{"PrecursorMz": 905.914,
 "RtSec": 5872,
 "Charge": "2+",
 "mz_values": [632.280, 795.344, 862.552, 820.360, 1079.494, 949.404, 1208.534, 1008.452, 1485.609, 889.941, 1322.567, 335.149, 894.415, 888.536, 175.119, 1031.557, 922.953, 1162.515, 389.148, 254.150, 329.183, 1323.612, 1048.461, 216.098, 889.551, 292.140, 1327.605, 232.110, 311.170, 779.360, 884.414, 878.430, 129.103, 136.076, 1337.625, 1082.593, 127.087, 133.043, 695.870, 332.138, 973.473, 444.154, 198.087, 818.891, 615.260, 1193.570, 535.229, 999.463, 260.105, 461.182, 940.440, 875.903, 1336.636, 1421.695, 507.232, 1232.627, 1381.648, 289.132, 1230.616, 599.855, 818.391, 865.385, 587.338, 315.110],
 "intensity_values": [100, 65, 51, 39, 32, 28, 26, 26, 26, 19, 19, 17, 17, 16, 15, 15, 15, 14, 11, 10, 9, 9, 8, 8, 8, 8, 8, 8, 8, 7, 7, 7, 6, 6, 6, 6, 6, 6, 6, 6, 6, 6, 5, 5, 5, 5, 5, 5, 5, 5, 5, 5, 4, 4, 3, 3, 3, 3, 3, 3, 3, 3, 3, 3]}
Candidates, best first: {"(carb)-GTIC(cam)KEANVYPAEC(cam)R": "99%"}
Mods: carbamylation on the N-terminus, carbamidomethylation on C4 and carbamidomethylation on C14; Molecular formula: C74H119N23O26S2; Theoretical neutral mass: 1809.8138 Da; Species: Homo sapiens; Observed mass: 1809.813 Da
Matched peaks: 133.043 is imm. C(cam), 136.076 is imm. Y, 175.119 is y1, 289.132 is internal C(cam)K, 311.170 is internal KEA-H2O, 329.183 is internal KEA, 335.149 is y2, 535.229 is y4, 615.260 is y5-NH3, 632.280 is y5, 795.344 is y6, 894.415 is y7, 999.463 is b9-NH3, 1008.452 is y8, 1079.494 is y9, 1162.515 is b10-NH3, 1208.534 is y10, 1336.636 is y11

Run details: The sample is from Homo sapiens. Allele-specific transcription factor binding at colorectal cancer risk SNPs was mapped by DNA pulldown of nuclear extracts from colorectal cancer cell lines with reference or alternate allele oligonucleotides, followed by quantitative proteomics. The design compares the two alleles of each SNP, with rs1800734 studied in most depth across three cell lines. Experimental condition: strain: LoVo. Protein cleavage by trypsin. Which fragmentation method? HCD.